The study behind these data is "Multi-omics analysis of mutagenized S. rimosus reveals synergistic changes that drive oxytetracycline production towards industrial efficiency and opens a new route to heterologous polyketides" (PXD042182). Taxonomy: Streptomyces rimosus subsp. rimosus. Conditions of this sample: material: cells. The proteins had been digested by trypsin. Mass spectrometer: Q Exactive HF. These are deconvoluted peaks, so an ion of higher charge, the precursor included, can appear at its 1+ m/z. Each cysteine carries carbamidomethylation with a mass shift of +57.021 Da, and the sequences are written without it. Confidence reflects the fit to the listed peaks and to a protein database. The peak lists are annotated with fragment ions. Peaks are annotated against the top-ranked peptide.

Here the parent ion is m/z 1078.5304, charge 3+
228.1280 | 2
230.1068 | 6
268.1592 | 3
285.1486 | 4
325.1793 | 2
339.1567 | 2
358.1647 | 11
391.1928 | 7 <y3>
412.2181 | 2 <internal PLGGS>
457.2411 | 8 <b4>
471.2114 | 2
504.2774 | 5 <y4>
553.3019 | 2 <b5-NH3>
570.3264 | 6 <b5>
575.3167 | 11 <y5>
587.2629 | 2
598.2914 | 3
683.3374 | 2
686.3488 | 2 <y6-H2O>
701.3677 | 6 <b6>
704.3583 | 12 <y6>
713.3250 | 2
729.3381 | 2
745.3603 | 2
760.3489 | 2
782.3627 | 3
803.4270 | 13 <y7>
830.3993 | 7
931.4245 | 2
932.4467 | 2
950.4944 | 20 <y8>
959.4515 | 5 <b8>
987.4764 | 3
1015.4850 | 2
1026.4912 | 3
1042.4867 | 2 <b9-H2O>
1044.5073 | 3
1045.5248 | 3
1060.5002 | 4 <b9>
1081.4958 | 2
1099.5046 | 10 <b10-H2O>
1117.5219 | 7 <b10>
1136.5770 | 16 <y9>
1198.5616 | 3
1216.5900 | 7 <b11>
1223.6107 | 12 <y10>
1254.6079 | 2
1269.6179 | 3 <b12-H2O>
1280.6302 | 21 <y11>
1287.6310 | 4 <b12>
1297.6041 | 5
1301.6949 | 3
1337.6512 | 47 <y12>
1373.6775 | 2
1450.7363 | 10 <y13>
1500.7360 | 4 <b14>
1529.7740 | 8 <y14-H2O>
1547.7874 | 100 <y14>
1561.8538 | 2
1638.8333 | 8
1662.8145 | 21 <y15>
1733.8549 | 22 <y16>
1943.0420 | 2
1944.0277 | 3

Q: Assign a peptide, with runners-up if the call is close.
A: {"TQQVLMEETGVANVADPLGGSWFVEALTDR": "99%"}

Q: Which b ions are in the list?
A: b4, b5, b6, b8, b9, b10, b11, b12 and b14.

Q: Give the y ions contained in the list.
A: y3, y4, y5, y6, y7, y8, y9, y10, y11, y12, y13, y14, y15 and y16.